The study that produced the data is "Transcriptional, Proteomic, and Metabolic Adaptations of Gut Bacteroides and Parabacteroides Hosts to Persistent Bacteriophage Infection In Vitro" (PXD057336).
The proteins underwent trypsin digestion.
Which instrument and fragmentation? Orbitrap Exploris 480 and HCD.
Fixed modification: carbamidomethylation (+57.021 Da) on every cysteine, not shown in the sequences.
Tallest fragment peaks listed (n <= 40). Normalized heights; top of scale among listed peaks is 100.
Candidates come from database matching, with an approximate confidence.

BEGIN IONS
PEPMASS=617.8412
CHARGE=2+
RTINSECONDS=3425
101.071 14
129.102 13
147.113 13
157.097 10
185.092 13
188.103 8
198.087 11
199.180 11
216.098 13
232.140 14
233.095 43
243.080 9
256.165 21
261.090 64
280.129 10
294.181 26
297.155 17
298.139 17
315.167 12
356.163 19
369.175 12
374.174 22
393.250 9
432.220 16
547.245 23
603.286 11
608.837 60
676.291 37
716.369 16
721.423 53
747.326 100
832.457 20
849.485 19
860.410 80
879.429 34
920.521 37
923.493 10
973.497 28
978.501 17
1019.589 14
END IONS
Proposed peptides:
  QSVAQGGTLVFK (99%)
PTMs: none | Formula: C55H91N15O17 | Monoisotopic mass: 1233.6717 Da | Protein match: TonB-dependent receptor (DWX27_23840, A0A3E4KRE7) | Residues: 64-75 | Order not shown by the fragments: Q1-S2, G6-L9
Interpreted peaks:
mz,ion
147.113,y1 +K
294.181,y2 +F
393.250,y3 +V
721.423,y7
849.485,y8 +Q
920.521,y9 +A
1019.589,y10 +V
216.098,b2 +QS
315.167,b3 +V
129.102,y1-H2O
832.457,y8-NH3
198.087,b2-H2O
297.155,b3-H2O
298.139,b3-NH3
369.175,b4-NH3
923.493,b10-H2O
101.071,a1
188.103,a2
608.837,precursor-H2O^2+
Likely also present: EMILAEDAEGR (2+, m/z 617.29): y2 232.140, b2 261.090, b3 374.174, y4 432.220, y5 547.245, y6 676.291, y7 747.326, y8 860.410, y9 973.497